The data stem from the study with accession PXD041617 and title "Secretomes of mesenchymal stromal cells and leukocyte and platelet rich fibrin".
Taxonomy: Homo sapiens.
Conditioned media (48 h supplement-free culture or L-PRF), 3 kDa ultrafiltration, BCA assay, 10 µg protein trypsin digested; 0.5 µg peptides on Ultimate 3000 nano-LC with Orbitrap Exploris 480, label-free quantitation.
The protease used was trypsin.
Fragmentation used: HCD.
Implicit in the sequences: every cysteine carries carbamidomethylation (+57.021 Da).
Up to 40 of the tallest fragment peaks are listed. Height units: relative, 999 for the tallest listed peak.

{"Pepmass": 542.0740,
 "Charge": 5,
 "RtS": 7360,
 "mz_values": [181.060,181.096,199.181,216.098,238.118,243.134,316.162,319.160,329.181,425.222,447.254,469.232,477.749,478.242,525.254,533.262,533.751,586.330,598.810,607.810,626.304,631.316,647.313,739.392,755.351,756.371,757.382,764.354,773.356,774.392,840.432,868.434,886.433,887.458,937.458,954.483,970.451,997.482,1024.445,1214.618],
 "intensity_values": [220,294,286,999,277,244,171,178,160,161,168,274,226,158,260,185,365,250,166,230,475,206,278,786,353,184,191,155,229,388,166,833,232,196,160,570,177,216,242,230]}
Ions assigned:
319.160  y3
447.254  y4
764.354  y6
1024.445  y8
626.304  y16^3
329.181  b3
1214.618  b11
607.810  b11^2
631.316  y5-18
316.162  y5-18^2
598.810  b11-18^2
Best match: ISQLTRMGPTELLIEMEDW[Oxidation]KGDK (confidence 30%) / ISQLTRMGPTELLIEM[Oxidation]EDWKGDK (confidence 5%) / another sequence or form (confidence 65%)
These differ only in where the modification sits.
Measured neutral mass: 2705.334 Da